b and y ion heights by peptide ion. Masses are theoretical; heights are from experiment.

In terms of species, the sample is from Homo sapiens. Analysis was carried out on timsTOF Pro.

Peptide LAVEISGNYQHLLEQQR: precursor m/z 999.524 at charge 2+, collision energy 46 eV
670.377 100 b_7
923.506 34 y_7
1051.564 57 y_8
1325.685 56 b_12
1472.724 34 y_12

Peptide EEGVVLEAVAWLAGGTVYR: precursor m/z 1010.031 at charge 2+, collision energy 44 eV
415.182 84 b_4
437.251 100 y_3
514.251 48 b_5
627.335 76 b_6
723.378 61 y_7
756.377 85 b_7
836.462 39 y_8
926.483 58 b_9
1093.579 30 y_10
1192.647 52 y_11
1392.727 52 y_13

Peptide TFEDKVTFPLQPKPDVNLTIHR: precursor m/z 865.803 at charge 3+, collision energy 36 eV
312.178 66 y_2
378.166 42 b_3
493.193 100 b_4
621.288 81 b_5
720.356 90 b_6
888.002 61 y_15^2+
988.060 64 y_17^2+
1064.585 81 y_9
1109.621 87 y_19^2+
1192.680 90 y_10
1289.732 36 y_11